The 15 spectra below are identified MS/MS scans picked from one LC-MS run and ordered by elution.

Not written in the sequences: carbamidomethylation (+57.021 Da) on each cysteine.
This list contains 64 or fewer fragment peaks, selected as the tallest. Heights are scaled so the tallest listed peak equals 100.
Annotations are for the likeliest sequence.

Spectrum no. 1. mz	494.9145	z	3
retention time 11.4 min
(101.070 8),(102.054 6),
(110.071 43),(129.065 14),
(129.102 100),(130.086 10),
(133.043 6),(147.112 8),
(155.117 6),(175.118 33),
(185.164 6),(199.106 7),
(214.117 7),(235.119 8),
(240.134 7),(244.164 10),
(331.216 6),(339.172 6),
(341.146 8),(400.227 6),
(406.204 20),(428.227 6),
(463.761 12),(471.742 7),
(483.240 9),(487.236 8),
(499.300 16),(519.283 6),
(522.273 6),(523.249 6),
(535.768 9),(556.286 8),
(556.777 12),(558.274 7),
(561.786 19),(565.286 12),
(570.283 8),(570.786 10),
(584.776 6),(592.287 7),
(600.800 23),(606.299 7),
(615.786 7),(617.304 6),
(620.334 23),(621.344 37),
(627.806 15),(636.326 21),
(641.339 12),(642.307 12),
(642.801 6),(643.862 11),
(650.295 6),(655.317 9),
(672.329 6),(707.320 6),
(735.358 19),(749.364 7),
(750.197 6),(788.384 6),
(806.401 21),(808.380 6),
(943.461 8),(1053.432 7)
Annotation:
175.118  y1
406.204  y4
519.283  y5
620.334  y6
735.358  y7
806.401  y8
943.461  y9
642.307  y12^2
339.172  b6^2
788.384  y8-18
584.776  y11-18^2
522.273  b5-18
523.249  b5-17
341.146  PEN internal
102.054  imm. E
110.071  imm. H
Suggested sequence: KAPENHADTIGSSR
Certainty: 99%
Calculated mass: 1481.7223 Da; Mass error: -0.4 ppm

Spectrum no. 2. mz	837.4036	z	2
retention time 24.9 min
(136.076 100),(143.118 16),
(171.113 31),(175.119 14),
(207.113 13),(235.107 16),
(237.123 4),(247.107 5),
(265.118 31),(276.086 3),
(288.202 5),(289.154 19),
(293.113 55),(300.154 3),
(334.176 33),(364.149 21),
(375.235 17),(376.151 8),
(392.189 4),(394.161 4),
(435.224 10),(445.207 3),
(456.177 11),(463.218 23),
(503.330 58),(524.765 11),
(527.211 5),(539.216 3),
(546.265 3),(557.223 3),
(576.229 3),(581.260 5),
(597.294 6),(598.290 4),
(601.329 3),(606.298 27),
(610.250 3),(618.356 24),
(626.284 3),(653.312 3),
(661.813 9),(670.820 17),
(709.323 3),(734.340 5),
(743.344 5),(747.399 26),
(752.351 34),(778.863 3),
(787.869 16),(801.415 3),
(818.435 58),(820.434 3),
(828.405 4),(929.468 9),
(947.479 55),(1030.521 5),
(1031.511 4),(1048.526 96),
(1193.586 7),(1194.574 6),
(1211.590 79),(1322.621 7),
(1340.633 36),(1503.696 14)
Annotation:
175.119  y1
288.202  y2
375.235  y3
503.330  y4
618.356  y5
747.399  y6
818.435  y7
947.479  y8
1048.526  y9
524.765  y9^2
1211.590  y10
606.298  y10^2
1340.633  y11
670.820  y11^2
1503.696  y12
752.351  y12^2
787.869  y13^2
171.113  b2
334.176  b3
463.218  b4
626.284  b5
601.329  y5-17
801.415  y7-17
929.468  y8-18
1030.521  y9-18
1193.586  y10-18
597.294  y10-18^2
1322.621  y11-18
661.813  y11-18^2
743.344  y12-18^2
778.863  y13-18^2
445.207  b4-18
709.323  b6-18
143.118  a2
435.224  a4
598.290  a5
828.405  precursor-18^2
207.113  AY-28 internal
235.107  AY internal
237.123  YT-28 internal
247.107  YT-18 internal
265.118  YT internal
293.113  YE internal
364.149  AYE internal
376.151  EYT-18 internal
394.161  EYT internal
456.177  YEY internal
527.211  AYEY internal
557.223  YEYT internal
136.076  imm. Y
Suggested sequence: VAYEYTEAEDKSIR
Certainty: 99%
Calculated mass: 1672.7944 Da; Mass error: -1.1 ppm

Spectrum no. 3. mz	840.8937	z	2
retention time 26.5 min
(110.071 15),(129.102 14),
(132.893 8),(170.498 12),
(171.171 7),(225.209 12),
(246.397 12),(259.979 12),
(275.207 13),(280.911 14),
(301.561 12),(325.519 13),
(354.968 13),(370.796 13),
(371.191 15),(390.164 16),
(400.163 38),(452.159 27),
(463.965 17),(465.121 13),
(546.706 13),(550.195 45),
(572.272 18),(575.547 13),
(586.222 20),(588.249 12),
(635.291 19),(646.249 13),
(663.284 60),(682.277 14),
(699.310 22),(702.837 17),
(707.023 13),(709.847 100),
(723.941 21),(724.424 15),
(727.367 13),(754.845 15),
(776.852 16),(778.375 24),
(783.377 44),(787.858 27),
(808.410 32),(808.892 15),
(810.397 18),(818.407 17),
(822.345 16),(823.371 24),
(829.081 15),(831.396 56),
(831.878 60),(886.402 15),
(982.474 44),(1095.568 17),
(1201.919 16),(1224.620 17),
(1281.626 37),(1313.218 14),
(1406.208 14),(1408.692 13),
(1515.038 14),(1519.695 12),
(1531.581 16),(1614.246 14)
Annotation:
275.207  y2
778.375  y6
982.474  y8
1095.568  y9
1224.620  y10
1281.626  y11
709.847  y12^2
783.377  y13^2
400.163  b3
586.222  b5
699.310  b6
129.102  y1-18
831.878  precursor-18^2
110.071  imm. H
Suggested sequence: DFHGEIGFTCNQKK
Certainty: 99%
Calculated mass: 1679.7726 Da; Mass error: +0.2 ppm

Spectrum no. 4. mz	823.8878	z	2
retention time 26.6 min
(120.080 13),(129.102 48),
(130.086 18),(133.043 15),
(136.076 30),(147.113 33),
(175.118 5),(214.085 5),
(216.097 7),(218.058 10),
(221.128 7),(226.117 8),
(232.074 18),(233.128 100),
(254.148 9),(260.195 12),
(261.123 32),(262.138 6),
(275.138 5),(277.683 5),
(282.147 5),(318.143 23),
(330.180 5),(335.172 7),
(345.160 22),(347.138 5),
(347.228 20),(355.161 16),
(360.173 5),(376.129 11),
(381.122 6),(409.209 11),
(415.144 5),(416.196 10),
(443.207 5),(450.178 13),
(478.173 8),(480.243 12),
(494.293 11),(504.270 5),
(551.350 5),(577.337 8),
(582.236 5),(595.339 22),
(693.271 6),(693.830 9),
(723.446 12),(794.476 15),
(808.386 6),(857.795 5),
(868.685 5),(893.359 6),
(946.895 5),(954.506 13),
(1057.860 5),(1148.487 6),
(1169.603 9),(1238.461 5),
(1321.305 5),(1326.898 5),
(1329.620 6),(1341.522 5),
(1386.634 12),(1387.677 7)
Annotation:
147.113  y1
260.195  y2
347.228  y3
494.293  y4
595.339  y5
723.446  y6
794.476  y7
954.506  y8
1169.603  y10
1329.620  y11
1386.634  y12
693.830  y12^2
261.123  b2
318.143  b3
478.173  b4
693.271  b6
129.102  y1-18
130.086  y1-17
577.337  y5-18
233.128  a2
450.178  a4
216.097  SQ internal
218.058  GC internal
232.074  CA internal
376.129  CSQ internal
381.122  YGC internal
120.080  imm. F
133.043  imm. C(cam)
136.076  imm. Y
Suggested sequence: PYGCSQCAKTFSLK
Certainty: 99%
Calculated mass: 1645.7592 Da; Mass error: +1.1 ppm

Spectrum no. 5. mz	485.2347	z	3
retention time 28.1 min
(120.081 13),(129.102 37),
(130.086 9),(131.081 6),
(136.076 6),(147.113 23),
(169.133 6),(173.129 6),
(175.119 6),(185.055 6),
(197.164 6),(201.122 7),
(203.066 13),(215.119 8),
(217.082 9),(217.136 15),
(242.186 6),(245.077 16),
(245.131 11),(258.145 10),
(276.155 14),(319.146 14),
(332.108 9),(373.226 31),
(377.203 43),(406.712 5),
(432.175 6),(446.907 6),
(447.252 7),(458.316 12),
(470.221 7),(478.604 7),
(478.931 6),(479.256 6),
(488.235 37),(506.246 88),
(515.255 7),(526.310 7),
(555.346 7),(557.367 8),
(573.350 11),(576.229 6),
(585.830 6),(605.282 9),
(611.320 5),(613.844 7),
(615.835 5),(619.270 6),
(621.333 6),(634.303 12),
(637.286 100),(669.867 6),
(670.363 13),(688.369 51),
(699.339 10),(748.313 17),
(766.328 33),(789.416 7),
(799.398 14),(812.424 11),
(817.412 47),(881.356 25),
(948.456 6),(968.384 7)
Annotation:
147.113  y1
276.155  y2
377.203  y3
506.246  y4
637.286  y5
319.146  y5^2
766.328  y6
881.356  y7
968.384  y8
242.186  b2
373.226  b3
688.369  b6
817.412  b7
948.456  b8
129.102  y1-18
130.086  y1-17
258.145  y2-18
488.235  y4-18
619.270  y5-18
748.313  y6-18
432.175  y7-18^2
670.363  b6-18
799.398  b7-18
789.416  a7
173.129  LS-28 internal
185.055  SD-18 internal
201.122  LS internal
203.066  SD internal
217.082  DE-28 internal
217.136  IM-28 internal
245.077  DE internal
245.131  IM internal
332.108  SDE internal
Suggested sequence: KIMLSDEMETEK
Certainty: 99%
Calculated mass: 1452.6840 Da; Mass error: -1.2 ppm

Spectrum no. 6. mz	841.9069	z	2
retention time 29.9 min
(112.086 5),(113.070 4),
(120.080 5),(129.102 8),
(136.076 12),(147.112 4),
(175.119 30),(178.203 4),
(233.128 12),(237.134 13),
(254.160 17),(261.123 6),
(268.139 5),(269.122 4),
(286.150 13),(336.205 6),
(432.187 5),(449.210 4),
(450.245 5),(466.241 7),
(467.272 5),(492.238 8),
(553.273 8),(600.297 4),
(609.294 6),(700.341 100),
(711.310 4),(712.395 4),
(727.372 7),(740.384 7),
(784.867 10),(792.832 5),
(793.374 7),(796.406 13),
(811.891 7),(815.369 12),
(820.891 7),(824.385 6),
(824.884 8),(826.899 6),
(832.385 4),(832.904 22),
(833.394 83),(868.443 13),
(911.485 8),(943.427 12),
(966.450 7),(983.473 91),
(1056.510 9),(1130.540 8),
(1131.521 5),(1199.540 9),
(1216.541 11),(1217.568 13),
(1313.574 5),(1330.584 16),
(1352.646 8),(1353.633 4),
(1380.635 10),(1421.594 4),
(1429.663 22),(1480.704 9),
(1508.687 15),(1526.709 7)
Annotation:
175.119  y1
466.241  y3
553.273  y4
700.341  y5
815.369  y6
943.427  y7
1056.510  y8
1216.541  y9
1330.584  y10
1429.663  y11
793.374  y12^2
254.160  b2
467.272  b4
740.384  b6
868.443  b7
983.473  b8
492.238  b8^2
1130.540  b9
1217.568  b10
609.294  b10^2
1380.635  b11
1508.687  b12
286.150  y2-17
449.210  y3-17
784.867  y12-17^2
237.134  b2-17
336.205  b3-17
450.245  b4-17
966.450  b8-17
712.395  a6
1352.646  a11
1480.704  a12
832.904  precursor-18^2
833.394  precursor-17^2
112.086  imm. R-17
120.080  imm. F
136.076  imm. Y
Suggested sequence: PRVNCLQDFSYQR
Certainty: 99%
Calculated mass: 1681.7995 Da; Mass error: -0.1 ppm

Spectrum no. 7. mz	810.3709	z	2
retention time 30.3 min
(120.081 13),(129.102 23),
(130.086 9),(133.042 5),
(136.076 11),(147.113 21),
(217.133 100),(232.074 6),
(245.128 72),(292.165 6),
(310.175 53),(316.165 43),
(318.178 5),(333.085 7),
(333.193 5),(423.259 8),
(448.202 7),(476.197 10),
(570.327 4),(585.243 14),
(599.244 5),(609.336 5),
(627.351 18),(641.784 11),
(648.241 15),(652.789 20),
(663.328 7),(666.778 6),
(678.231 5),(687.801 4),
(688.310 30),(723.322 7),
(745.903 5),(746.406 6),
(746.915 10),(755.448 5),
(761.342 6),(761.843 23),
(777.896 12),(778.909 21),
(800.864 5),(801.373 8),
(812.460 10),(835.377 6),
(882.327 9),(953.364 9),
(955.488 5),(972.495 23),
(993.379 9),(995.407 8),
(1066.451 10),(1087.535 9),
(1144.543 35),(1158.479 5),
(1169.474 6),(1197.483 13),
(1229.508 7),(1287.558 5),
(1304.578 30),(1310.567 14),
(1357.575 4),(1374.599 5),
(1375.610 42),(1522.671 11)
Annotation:
147.113  y1
310.175  y2
423.259  y3
570.327  y4
627.351  y5
755.448  y6
812.460  y7
972.495  y8
1087.535  y9
1144.543  y10
1304.578  y11
652.789  y11^2
1375.610  y12
688.310  y12^2
1522.671  y13
761.843  y13^2
245.128  b2
316.165  b3
476.197  b4
648.241  b6
993.379  b9
1197.483  b11
599.244  b11^2
1310.567  b12
129.102  y1-18
130.086  y1-17
292.165  y2-18
1287.558  y11-17
217.133  a2
448.202  a4
801.373  precursor-18^2
232.074  AC internal
318.178  GFI internal
333.085  CGD internal
333.193  KGF internal
120.081  imm. F
133.042  imm. C(cam)
136.076  imm. Y
Suggested sequence: PFACGDCGKGFIYK
Certainty: 99%
Calculated mass: 1618.7272 Da; Mass error: +0.0 ppm

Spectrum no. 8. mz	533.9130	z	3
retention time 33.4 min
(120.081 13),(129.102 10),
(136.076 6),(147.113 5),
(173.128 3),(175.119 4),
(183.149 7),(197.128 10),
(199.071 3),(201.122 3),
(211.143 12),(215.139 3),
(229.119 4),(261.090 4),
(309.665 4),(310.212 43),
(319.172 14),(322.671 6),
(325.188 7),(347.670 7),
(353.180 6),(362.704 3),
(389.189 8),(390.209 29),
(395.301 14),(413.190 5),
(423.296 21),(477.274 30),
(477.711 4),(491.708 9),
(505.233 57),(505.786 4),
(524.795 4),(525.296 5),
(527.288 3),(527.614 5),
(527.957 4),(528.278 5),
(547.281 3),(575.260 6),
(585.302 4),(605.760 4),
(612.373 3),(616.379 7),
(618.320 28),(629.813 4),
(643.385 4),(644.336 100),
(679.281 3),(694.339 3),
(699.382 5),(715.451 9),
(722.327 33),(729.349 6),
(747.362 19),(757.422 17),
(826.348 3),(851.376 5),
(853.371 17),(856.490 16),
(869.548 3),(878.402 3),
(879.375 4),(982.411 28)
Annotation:
175.119  y1
319.172  y3
390.209  y4
505.233  y5
618.320  y6
309.665  y6^2
747.362  y7
878.402  y8
261.090  b2
575.260  b5
722.327  b6
853.371  b7
982.411  b8
491.708  b8^2
605.760  b10^2
729.349  y7-18
120.081  imm. F
Suggested sequence: MERSAFMELDAGSR
Certainty: 99%
Calculated mass: 1598.7181 Da; Mass error: -0.6 ppm

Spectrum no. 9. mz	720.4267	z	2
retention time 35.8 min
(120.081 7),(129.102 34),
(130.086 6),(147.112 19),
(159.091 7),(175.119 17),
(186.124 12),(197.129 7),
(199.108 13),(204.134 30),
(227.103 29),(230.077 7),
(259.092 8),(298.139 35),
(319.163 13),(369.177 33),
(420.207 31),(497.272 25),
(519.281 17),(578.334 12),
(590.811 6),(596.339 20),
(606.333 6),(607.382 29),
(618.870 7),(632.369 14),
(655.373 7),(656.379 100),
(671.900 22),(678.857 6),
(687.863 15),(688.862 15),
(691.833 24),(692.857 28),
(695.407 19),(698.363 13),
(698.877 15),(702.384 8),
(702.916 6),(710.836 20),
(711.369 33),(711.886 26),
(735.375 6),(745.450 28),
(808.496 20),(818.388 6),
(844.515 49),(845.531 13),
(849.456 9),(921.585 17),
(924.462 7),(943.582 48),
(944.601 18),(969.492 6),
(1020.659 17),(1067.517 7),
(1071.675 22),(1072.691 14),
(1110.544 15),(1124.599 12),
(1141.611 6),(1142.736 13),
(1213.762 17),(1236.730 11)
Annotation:
147.112  y1
204.134  y2
319.163  y3
420.207  y4
519.281  y5
632.369  y6
745.450  y7
844.515  y8
943.582  y9
1071.675  y10
1142.736  y11
1213.762  y12
607.382  y12^2
671.900  y13^2
227.103  b2
298.139  b3
369.177  b4
497.272  b5
596.339  b6
695.407  b7
808.496  b8
921.585  b9
1020.659  b10
1236.730  b12
618.870  b12^2
129.102  y1-18
130.086  y1-17
186.124  y2-18
578.334  b6-18
199.108  a2
Suggested sequence: PEAAKVVILVTDGK
Certainty: 99%
Calculated mass: 1438.8395 Da; Mass error: -0.5 ppm

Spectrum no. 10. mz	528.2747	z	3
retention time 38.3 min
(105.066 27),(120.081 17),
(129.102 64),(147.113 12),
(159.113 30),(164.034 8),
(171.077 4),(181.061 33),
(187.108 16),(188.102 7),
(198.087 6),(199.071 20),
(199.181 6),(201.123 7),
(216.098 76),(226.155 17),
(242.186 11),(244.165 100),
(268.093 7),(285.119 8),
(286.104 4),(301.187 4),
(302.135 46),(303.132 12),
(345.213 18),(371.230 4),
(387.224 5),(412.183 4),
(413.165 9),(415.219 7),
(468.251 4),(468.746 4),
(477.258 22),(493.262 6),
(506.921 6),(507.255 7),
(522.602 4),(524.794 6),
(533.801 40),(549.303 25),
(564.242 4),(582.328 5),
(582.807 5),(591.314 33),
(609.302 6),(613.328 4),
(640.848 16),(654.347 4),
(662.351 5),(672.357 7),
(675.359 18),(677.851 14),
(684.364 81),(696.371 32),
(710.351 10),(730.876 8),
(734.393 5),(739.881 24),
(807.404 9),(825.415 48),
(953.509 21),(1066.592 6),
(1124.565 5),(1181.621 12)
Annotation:
147.113  y1
244.165  y2
345.213  y3
549.303  y5
696.371  y6
825.415  y7
953.509  y8
477.258  y8^2
1066.592  y9
533.801  y9^2
1181.621  y10
591.314  y10^2
640.848  y11^2
684.364  y12^2
216.098  b2
303.132  b3
129.102  y1-18
226.155  y2-18
807.404  y7-18
468.251  y8-18^2
468.746  y8-17^2
524.794  y9-18^2
675.359  y12-18^2
739.881  y13-17^2
198.087  b2-18
199.071  b2-17
285.119  b3-18
286.104  b3-17
188.102  a2
522.602  precursor-17^3
159.113  SV-28 internal
187.108  SV internal
242.186  LK internal
302.135  SVD internal
371.230  LKE internal
415.219  SVDL internal
120.081  imm. F
Suggested sequence: SQSVDLKEFGFTPK
Certainty: 99%
Calculated mass: 1581.8039 Da; Mass error: -1.0 ppm

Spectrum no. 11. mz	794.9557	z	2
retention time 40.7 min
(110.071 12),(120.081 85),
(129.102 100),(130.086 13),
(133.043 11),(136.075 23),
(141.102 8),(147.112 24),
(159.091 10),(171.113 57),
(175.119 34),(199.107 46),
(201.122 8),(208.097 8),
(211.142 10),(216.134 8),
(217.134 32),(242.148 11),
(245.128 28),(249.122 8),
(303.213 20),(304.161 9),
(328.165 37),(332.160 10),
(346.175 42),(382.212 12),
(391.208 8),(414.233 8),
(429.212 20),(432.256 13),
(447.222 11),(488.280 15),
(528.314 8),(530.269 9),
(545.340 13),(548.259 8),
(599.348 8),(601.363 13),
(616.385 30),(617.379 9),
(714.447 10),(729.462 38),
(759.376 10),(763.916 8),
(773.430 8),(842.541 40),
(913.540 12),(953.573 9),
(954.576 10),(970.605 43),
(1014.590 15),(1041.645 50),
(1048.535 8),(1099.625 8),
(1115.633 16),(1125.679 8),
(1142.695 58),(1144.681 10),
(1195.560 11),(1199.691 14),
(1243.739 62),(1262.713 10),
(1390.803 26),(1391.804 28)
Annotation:
147.112  y1
303.213  y2
432.256  y3
545.340  y4
616.385  y5
729.462  y6
842.541  y7
970.605  y8
1041.645  y9
1142.695  y10
1243.739  y11
1390.803  y12
199.107  b2
346.175  b3
447.222  b4
129.102  y1-18
130.086  y1-17
528.314  y4-17
599.348  y5-17
953.573  y8-17
328.165  b3-18
429.212  b4-18
530.269  b5-18
171.113  a2
217.134  PF-28 internal
242.148  QL internal
245.128  PF internal
249.122  FT internal
414.233  TAQL internal
120.081  imm. F
954.576  y8-17 M+1
1391.804  y12 M+1
Suggested sequence: TPFTTAQLLALERK
Certainty: 99%
Calculated mass: 1587.8984 Da; Mass error: -1.0 ppm

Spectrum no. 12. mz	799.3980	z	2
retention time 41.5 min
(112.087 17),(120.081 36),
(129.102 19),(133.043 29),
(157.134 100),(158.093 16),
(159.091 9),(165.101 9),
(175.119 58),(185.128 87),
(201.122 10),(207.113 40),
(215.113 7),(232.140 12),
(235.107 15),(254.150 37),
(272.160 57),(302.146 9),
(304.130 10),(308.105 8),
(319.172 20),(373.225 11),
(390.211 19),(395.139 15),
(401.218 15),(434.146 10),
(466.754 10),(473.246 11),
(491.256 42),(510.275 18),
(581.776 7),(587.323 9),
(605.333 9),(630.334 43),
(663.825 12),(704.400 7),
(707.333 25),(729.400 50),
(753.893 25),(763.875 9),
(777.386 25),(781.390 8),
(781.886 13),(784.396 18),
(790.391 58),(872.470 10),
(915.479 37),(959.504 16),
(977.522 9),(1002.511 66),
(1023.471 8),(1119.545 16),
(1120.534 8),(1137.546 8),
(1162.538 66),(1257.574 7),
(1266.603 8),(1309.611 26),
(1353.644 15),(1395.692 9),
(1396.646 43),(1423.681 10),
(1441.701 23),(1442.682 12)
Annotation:
175.119  y1
232.140  y2
319.172  y3
390.211  y4
491.256  y5
466.754  y8^2
510.275  y9^2
663.825  y11^2
707.333  y12^2
763.875  y13^2
185.128  b2
272.160  b3
1423.681  b13
158.093  y1-17
215.113  y2-17
302.146  y3-17
473.246  y5-18
630.334  y6-17
729.400  y7-17
915.479  y8-17
1002.511  y9-17
1162.538  y10-17
581.776  y10-17^2
1309.611  y11-17
1396.646  y12-17
254.150  b3-18
401.218  b4-18
157.134  a2
1395.692  a13
790.391  precursor-18^2
201.122  LS internal
207.113  SF-28 internal
235.107  SF internal
308.105  FC internal
395.139  SFC internal
434.146  CSW internal
112.087  imm. R-17
120.081  imm. F
133.043  imm. C(cam)
159.091  imm. W
Suggested sequence: ALSFCSWVRTASGR
Certainty: 99%
Calculated mass: 1596.7831 Da; Mass error: -1.0 ppm

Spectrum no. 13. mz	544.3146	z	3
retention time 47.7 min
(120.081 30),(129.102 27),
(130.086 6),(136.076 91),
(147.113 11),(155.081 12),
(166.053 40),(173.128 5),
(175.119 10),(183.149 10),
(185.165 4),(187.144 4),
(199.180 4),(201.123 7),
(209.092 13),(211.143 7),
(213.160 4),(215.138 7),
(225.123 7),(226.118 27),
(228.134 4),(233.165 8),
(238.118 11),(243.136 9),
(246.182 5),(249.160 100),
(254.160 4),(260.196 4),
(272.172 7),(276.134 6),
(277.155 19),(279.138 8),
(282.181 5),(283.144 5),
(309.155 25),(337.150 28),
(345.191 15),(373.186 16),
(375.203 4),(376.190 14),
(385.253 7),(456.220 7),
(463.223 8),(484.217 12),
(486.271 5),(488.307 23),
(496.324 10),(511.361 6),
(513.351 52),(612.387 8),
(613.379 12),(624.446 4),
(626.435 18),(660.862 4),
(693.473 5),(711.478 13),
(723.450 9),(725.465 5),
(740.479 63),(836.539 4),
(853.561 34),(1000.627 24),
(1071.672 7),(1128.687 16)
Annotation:
147.113  y1
260.196  y2
513.351  y4
626.435  y5
740.479  y6
853.561  y7
1000.627  y8
1071.672  y9
1128.687  y10
613.379  y11^2
277.155  b2
129.102  y1-18
130.086  y1-17
496.324  y4-17
723.450  y6-17
836.539  y7-17
249.160  a2
155.081  PG internal
183.149  LP-28 internal
211.143  LP internal
215.138  IE-28 internal
225.123  IE-18 internal
226.118  PGA internal
228.134  IN internal
243.136  IE internal
254.160  PR internal
276.134  GAF internal
373.186  PGAF internal
375.203  FIN internal
486.271  PGAFI internal
120.081  imm. F
136.076  imm. Y
Suggested sequence: YIEPGAFINLPRLK
Certainty: 99%
Calculated mass: 1629.9243 Da; Mass error: -1.4 ppm

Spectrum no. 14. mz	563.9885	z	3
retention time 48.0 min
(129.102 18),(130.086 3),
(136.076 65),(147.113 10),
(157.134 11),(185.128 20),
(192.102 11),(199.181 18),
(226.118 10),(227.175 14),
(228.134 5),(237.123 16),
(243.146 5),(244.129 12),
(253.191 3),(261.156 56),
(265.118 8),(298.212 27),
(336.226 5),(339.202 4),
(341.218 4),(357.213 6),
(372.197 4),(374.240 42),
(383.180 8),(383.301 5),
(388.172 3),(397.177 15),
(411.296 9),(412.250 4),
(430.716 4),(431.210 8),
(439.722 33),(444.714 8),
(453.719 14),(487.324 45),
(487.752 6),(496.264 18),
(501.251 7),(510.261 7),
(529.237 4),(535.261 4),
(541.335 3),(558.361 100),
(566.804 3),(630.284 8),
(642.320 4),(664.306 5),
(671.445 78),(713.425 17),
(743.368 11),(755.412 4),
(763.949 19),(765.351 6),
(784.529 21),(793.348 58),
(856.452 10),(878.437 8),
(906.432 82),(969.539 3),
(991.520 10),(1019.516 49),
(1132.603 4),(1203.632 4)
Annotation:
147.113  y1
261.156  y2
374.240  y3
487.324  y4
558.361  y5
671.445  y6
336.226  y6^2
784.529  y7
713.425  y12^2
763.949  y13^2
265.118  b2
535.261  b4
664.306  b5
793.348  b6
397.177  b6^2
906.432  b7
453.719  b7^2
1019.516  b8
510.261  b8^2
1132.603  b9
566.804  b9^2
1203.632  b10
129.102  y1-18
130.086  y1-17
243.146  y2-18
244.129  y2-17
357.213  y3-17
541.335  y5-17
388.172  b6-18^2
444.714  b7-18^2
501.251  b8-18^2
237.123  a2
765.351  a6
878.437  a7
991.520  a8
157.134  LA-28 internal
185.128  LA internal
199.181  LL-28 internal
227.175  LL internal
228.134  LN internal
298.212  LLA internal
341.218  LLN internal
372.197  TNR internal
411.296  LLLA internal
529.237  NREE internal
136.076  imm. Y
Suggested sequence: YTNREELLLALLNK
Certainty: 99%
Calculated mass: 1688.9461 Da; Mass error: -1.4 ppm

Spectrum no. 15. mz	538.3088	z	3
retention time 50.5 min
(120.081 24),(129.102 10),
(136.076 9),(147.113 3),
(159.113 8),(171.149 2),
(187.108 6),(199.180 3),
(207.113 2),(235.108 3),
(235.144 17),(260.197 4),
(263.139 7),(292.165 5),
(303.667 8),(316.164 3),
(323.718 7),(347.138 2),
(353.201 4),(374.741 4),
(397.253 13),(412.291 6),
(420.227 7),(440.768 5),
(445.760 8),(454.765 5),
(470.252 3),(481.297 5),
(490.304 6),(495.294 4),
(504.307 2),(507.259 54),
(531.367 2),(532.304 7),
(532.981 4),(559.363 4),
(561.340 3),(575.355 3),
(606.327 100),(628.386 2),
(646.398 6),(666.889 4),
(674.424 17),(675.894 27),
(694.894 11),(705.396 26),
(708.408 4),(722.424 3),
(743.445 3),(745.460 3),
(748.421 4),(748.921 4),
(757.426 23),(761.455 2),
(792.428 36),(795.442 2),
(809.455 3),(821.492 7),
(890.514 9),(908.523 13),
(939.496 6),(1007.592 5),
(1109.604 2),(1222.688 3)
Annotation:
147.113  y1
260.197  y2
420.227  y3
507.259  y4
606.327  y5
303.667  y5^2
705.396  y6
353.201  y6^2
792.428  y7
939.496  y8
470.252  y8^2
1109.604  y10
1222.688  y11
675.894  y12^2
757.426  y13^2
263.139  b2
561.340  b5
674.424  b6
821.492  b7
908.523  b8
454.765  b8^2
1007.592  b9
129.102  y1-18
666.889  y12-18^2
748.421  y13-18^2
890.514  b8-18
445.760  b8-18^2
495.294  b9-18^2
235.144  a2
532.304  precursor-18^3
159.113  SV-28 internal
187.108  SV internal
207.113  FS-28 internal
235.108  FS internal
292.165  YK internal
347.138  VSC internal
412.291  KLGI internal
120.081  imm. F
136.076  imm. Y
748.921  y13-18^2 M+1
Suggested sequence: VYKLGIFSVVSCLK
Certainty: 99%
Calculated mass: 1611.9058 Da; Mass error: -0.8 ppm

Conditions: Sample details: run type: standard. Note that fragmentation was by HCD. Source: synthetic peptides.